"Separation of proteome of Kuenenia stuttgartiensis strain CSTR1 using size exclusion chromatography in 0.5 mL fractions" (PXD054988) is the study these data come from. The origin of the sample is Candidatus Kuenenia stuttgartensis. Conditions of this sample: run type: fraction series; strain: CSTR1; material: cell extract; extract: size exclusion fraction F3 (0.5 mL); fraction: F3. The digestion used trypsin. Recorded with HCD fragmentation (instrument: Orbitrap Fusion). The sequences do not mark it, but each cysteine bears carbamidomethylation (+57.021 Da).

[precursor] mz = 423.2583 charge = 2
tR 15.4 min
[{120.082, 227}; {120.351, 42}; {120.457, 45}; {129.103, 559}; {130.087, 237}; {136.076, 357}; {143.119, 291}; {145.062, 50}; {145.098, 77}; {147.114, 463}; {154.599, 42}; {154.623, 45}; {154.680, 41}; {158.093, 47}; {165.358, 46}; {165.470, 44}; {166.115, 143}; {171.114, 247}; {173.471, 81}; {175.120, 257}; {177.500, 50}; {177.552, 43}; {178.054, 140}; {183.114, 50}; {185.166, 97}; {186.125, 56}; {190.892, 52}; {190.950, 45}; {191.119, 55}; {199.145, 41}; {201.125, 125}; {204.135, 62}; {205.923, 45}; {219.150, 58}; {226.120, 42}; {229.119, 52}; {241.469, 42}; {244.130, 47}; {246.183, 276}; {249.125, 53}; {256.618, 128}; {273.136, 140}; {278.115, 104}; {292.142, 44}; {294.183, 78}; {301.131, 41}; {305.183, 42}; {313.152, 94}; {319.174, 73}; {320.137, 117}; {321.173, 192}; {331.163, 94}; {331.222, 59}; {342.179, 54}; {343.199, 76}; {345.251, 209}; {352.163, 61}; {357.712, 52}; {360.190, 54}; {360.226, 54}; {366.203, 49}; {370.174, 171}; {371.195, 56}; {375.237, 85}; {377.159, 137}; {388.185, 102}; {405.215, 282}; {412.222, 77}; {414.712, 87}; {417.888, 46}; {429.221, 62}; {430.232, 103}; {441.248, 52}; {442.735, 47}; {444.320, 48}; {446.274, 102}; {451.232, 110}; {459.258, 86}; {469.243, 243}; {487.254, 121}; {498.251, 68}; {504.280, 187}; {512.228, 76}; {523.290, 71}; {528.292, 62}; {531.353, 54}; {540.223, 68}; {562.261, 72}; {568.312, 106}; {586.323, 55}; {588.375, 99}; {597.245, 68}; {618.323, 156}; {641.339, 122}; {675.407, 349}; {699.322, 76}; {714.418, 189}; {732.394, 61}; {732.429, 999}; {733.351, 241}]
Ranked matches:
  IGSGSVVVK (99%)
Monoisotopic mass: 844.5018 Da
Matched intensity: 37%
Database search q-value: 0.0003
Protein: Serine acetyltransferase (cysE, Q1Q2R7)
Position in protein: 144-152
Protein's organism: Kuenenia stuttgartiensis
Ions assigned: y_1-H2O 129.103; y_1-NH3 130.087; a_2 143.119; y_1 147.114; b_2 171.114; int. GSV-H2O 226.120; int. GSV 244.130; y_2 246.183; int. SGSV 331.163; int. GSVV 343.199; y_3 345.251; y_8-H2O++ 357.712; y_4 444.320; y_5 531.353; y_6 588.375; y_7 675.407; y_8-H2O 714.418; y_8 732.429